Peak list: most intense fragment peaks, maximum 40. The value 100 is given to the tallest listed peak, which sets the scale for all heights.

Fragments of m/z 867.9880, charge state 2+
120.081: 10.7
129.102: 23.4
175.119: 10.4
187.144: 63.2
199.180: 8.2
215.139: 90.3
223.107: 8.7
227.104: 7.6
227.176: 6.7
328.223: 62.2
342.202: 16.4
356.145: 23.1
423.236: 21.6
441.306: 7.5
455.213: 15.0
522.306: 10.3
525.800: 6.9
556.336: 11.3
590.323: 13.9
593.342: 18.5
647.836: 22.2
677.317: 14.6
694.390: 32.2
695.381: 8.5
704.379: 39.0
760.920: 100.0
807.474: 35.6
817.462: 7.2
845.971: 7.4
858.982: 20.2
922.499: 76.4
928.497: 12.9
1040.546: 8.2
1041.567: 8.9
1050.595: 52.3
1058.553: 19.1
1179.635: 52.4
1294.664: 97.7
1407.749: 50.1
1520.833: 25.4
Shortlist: {"TIDELLKPYQKGTTK": "75%"}
Neutral mass: 1733.961 Da
Peak labels:
129.10: y1-H2O
187.14: a2
199.18: internal LL-CO
215.14: b2
227.18: internal LL
525.80: y9 2+
760.92: y13 2+
817.46: y14 2+
858.98: p-H2O 2+
922.50: y8
1050.60: y9
1520.83: y13

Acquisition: The study covers Cellulophaga lytica and Pseudosulfitobacter pseudonitzschiae. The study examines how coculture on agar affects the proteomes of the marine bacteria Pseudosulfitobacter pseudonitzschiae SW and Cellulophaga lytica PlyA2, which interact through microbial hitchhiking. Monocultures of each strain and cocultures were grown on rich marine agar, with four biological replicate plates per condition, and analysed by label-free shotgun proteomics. Conditions of this sample: material: cells from agar colonies; medium: RMAR agar (1.2% agar). Protease used: trypsin. Fragmentation was carried out by HCD, with Orbitrap Exploris 480 as the instrument.